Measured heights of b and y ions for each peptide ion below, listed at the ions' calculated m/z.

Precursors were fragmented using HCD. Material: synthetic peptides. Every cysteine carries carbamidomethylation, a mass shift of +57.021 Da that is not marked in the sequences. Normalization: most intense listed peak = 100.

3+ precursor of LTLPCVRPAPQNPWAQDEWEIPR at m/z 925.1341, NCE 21
175.1190 3 y1
215.1390 19 b2
272.1717 48 y2
328.2231 4 b3
385.2558 14 y3
514.2984 8 y4
536.7565 3 y8^2+
572.2751 3 y9^2+
617.3423 4 b11^2+
674.3637 24 b12^2+
684.3749 3 b6
700.3777 11 y5
713.8411 63 y11^2+
722.8901 6 b13^2+
770.8626 10 y12^2+
815.9297 9 b14^2+
829.4203 9 y6
840.4760 9 b7
851.4483 16 b15^2+
883.4183 19 y14^2+
915.4776 10 b16^2+
944.4472 15 y7
967.4632 12 y16^2+
972.9911 4 b17^2+
1008.5659 11 b9
1037.5123 4 b18^2+
1045.5138 8 y17^2+
1072.5059 22 y8
1095.0480 2 y18^2+
1130.5520 3 b19^2+
1143.5430 24 y9
1175.0632 4 y19^2+
1195.0734 6 b20^2+
1223.5897 100 y20^2+
1233.6772 4 b11
1251.6154 9 b21^2+
1280.1317 9 y21^2+
1329.6222 5 y10
1330.6555 5 y22^2+
1347.7202 17 b12
1426.6750 14 y11
1540.7179 2 y12

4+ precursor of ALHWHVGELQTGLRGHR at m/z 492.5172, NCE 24
175.1190 11 y1
185.1284 13 b2
322.1874 11 b3
323.1664 13 b5^2+
348.2066 1 y6^2+
372.7007 19 b6^2+
398.7305 3 y7^2+
401.2114 8 b7^2+
408.5583 1 y11^3+
441.5811 10 y12^3+
462.7597 10 y8^2+
465.7327 6 b8^2+
487.2674 22 y13^3+
508.2667 5 b4
519.3018 12 y9^2+
522.2747 4 b9^2+
549.2938 32 y14^3+
552.6304 1 b15^3+
583.8231 15 y10^2+
586.3040 2 b10^2+
594.9802 87 y15^3+
598.3167 6 b16^3+
612.3338 100 y11^2+
632.6749 4 y16^3+
636.8278 6 b11^2+
645.3256 21 b5
661.8680 17 y12^2+
665.3386 2 b12^2+
730.3975 9 y13^2+

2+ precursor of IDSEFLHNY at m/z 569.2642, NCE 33
182.0812 7 y1
229.1183 62 b2
296.1241 11 y2
316.1503 9 b3
433.1830 100 y3
445.1929 2 b4
546.2671 22 y4
592.2613 8 b5
693.3355 28 y5
822.3781 8 y6
842.4043 2 b7
909.4101 55 y7
1024.4370 55 y8

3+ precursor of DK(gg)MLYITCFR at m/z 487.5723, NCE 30
175.1190 6 y1
241.6126 1 y3^2+
292.1365 6 y4^2+
322.1874 9 y2
348.6785 1 y5^2+
358.1721 6 b2
482.2180 29 y3
489.2126 16 b3
583.2657 100 y4
602.2966 19 b4
673.3414 2 y9^2+
696.3497 32 y5
765.3600 31 b5
859.4131 15 y6
878.4440 2 b6
972.4971 1 y7
1103.5376 2 y8

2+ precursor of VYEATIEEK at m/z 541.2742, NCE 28
147.1128 2 y1
263.1390 36 b2
276.1554 6 y2
392.1816 7 b3
405.1980 7 y3
463.2187 1 b4
491.7400 7 y8^2+
518.2820 6 y4
619.3297 13 y5
690.3668 36 y6
819.4094 100 y7
982.4728 29 y8

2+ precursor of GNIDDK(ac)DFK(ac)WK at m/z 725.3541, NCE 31
147.1128 17 y1
172.0717 71 b2
285.1557 9 b3
333.1921 42 y2
343.1612 1 b6^2+
400.1827 4 b4
468.2529 3 y6^2+
503.2976 34 y3
515.2096 1 b5
525.7664 3 y7^2+
583.2798 2 y8^2+
639.8219 6 y9^2+
650.3661 32 y4
685.3151 1 b6
765.3930 49 y5
935.4985 33 y6
947.4105 1 b8
1050.5255 44 y7
1117.5160 1 b9
1165.5524 100 y8
1278.6365 10 y9

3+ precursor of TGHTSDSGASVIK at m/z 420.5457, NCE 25
147.1128 29 y1
159.0764 4 b2
223.6523 8 y4^2+
242.6112 3 b5^2+
259.1708 7 y5^2+
260.1969 42 y2
287.6816 3 y6^2+
296.1353 15 b3
300.1246 25 b6^2+
331.1976 11 y7^2+
343.6407 14 b7^2+
359.2653 18 y3
372.1514 7 b8^2+
397.1830 11 b4
407.6699 4 b9^2+
446.2973 100 y4
484.2150 9 b5
517.3344 47 y5
574.3559 83 y6
579.7911 7 y12^2+
599.2420 35 b6
661.3879 29 y7
686.2740 8 b7
743.2955 29 b8
776.4149 4 y8
814.3326 7 b9
901.3646 3 b10
964.4946 2 y10
1000.4330 1 b11

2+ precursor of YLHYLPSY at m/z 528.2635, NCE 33
182.0812 87 y1
269.1132 33 y2
277.1547 4 b2
366.1660 30 y3
394.2105 5 b6^2+
414.2136 100 b3
437.7265 1 b7^2+
577.2769 58 b4
690.3610 59 b5
787.4138 3 b6
874.4457 7 b7

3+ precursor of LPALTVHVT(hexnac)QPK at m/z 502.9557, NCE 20
211.1441 40 b2
244.1656 20 y2
282.1812 10 b3
395.2653 5 b4
613.3430 15 y9^2+
648.8615 90 y10^2+
697.3879 100 y11^2+

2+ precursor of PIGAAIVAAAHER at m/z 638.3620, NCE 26
175.1190 11 y1
211.1441 36 b2
268.1656 23 b3
304.1616 6 y2
339.2027 47 b4
410.2398 62 b5
433.7458 2 y8^2+
441.2205 11 y3
469.2643 2 y9^2+
504.7829 2 y10^2+
512.2576 22 y4
523.3239 53 b6
533.2936 62 y11^2+
583.2947 33 y5
589.8356 19 y12^2+
622.3923 28 b7
654.3318 69 y6
693.4294 14 b8
753.4002 100 y7
764.4665 6 b9
835.5036 4 b10
866.4843 56 y8
937.5214 54 y9
972.5625 4 b11
1008.5585 12 y10
1065.5800 98 y11
1101.6051 4 b12
1178.6641 8 y12

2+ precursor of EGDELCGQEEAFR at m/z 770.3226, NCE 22
175.1190 28 y1
187.0713 1 b2
302.0983 13 b3
322.1874 31 y2
393.2245 36 y3
431.1409 28 b4
498.7138 11 y8^2+
522.2671 27 y4
544.2249 37 b5
555.2559 16 y9^2+
619.7772 6 y10^2+
651.3097 38 y5
677.2906 6 y11^2+
704.2556 20 b6
705.8013 4 y12^2+
779.3682 13 y6
836.3897 98 y7
889.3356 5 b8
996.4203 100 y8
1018.3782 4 b9
1109.5044 24 y9
1147.4208 4 b10
1218.4579 4 b11
1238.5470 4 y10
1365.5264 3 b12

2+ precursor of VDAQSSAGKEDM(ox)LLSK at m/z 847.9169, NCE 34
147.1128 39 y1
215.1026 100 b2
234.1448 100 y2
286.1397 52 b3
347.2289 39 y3
414.1983 21 b4
460.3130 11 y4
501.2303 13 b5
607.3484 16 y5
618.2640 11 b12^2+
705.3506 9 y13^2+
716.3210 7 b8
722.3753 14 y6
740.8692 24 y14^2+
851.4179 18 y7
1036.5343 32 y9
1088.4855 9 b11
1107.5714 20 y10
1194.6035 21 y11
1235.5209 10 b12
1281.6355 35 y12

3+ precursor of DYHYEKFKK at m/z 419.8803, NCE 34
147.1128 100 y1
211.6417 9 y3^2+
275.2078 31 y2
275.6892 5 y4^2+
279.0975 3 b2
416.1565 63 b3
421.7422 22 y6^2+
422.2762 42 y3
490.2716 71 y7^2+
550.3712 22 y4
571.8033 6 y8^2+
579.2198 14 b4
679.4138 17 y5
708.2624 10 b5
842.4771 28 y6

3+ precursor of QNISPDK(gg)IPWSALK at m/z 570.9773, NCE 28
147.1128 3 y1
243.1088 5 b2
331.2340 2 y3
351.2027 28 y6^2+
356.1928 4 b3
407.7447 2 y7^2+
418.2660 5 y4
443.2249 6 b4
449.2249 2 b7^2+
505.7669 2 b8^2+
528.8137 1 y8^2+
604.3453 7 y5
634.8535 10 y10^2+
678.3695 8 y11^2+
701.3981 100 y6
734.9116 2 y12^2+
814.4822 7 y7
897.4424 4 b7
1010.5266 2 b8